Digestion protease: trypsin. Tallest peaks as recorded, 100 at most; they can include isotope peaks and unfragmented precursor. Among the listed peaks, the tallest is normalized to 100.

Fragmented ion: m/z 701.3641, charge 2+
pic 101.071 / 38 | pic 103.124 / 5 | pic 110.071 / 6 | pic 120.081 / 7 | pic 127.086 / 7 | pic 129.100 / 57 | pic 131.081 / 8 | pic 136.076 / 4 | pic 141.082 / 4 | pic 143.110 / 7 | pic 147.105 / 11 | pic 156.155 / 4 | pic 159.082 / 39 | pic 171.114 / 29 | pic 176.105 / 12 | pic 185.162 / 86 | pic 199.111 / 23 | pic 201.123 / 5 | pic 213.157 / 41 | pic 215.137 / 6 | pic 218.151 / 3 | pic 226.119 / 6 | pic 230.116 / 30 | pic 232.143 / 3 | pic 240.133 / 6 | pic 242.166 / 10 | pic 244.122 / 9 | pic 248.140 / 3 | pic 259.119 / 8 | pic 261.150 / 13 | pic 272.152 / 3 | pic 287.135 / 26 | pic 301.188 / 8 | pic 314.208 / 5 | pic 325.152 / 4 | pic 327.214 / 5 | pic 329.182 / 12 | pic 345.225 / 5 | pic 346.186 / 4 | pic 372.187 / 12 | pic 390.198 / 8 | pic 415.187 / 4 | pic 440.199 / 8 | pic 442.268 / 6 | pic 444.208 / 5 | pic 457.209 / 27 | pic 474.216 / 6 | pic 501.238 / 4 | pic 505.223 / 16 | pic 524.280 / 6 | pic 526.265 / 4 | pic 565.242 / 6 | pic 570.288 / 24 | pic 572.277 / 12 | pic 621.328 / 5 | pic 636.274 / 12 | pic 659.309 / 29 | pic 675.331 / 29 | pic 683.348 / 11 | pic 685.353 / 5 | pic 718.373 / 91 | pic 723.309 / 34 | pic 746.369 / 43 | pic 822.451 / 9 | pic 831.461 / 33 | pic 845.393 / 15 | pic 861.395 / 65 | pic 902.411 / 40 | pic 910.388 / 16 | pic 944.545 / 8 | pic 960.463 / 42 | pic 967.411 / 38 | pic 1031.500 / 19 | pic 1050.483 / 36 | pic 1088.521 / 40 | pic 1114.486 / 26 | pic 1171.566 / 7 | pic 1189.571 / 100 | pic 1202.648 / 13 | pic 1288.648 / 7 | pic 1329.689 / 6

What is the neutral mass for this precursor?
Neutral mass = 2 × (m/z − 1.00728) = 1400.714 Da.

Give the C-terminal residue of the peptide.
Lysine [K].

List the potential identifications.
IVTGAVDAGLDENK
Probability: 0.99

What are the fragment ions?
  185.162 a2
  213.157 b2
  314.208 b3
  329.182 int(VTGA)
  372.187 y3-H2O
  390.198 y3
  442.268 b5
  505.223 y4
  675.331 y6
  746.369 y7
  861.395 y8
  960.463 y9
  1031.500 y10
  1088.521 y11
  1171.566 y12-H2O
  1189.571 y12
  1288.648 y13